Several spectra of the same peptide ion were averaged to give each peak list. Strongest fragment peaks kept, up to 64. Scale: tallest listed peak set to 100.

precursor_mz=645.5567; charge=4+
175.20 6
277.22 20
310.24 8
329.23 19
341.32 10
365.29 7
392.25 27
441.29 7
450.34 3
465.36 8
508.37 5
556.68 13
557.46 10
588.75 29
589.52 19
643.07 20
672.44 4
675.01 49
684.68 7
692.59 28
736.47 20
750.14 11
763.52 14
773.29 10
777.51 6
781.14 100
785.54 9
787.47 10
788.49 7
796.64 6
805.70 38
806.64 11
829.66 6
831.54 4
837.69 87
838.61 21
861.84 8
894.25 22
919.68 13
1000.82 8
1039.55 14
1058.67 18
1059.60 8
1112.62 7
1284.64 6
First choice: GMFEDVNIILVGDHGM[+15.9949]VGTC[+57.0215]DRK 90%
Molecular formula: C108H175N31O36S3
Calculated monoisotopic mass: 2578.1978 Da
Intensity explained: 45%
Stretches of unproven order: G1-E4, V6-N7, L10-V11, G12-D13, G15-V17, G18-K23
Assignments:
175.20 6 ?
277.22 20 ?
310.24 8 ?
329.23 19 ?
341.32 10 ?
365.29 7 ?
392.25 27 ?
441.29 7 ?
450.34 3 y12³⁺
465.36 8 b4
508.37 5 ?
556.68 13 ?
557.46 10 ?
588.75 29 y10²⁺
589.52 19 ?
643.07 20 ?
672.44 4 ?
675.01 49 y12²⁺
684.68 7 ?
692.59 28 ?
736.47 20 y6
750.14 11 ?
763.52 14 ?
773.29 10 ?
777.51 6 ?
781.14 100 y14²⁺
785.54 9 ?
787.47 10 ?
788.49 7 ?
796.64 6 ?
805.70 38 ?
806.64 11 ?
829.66 6 ?
831.54 4 ?
837.69 87 y15²⁺
838.61 21 ?
861.84 8 ?
894.25 22 y16²⁺
919.68 13 ?
1000.82 8 y18²⁺
1039.55 14 y9
1058.67 18 ?
1059.60 8 ?
1112.62 7 ?
1284.64 6 ?

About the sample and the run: Source organism: Zea mays. Fragmentation mode: HCD. Fragments were measured at unit resolution, so match them within 0.5 m/z.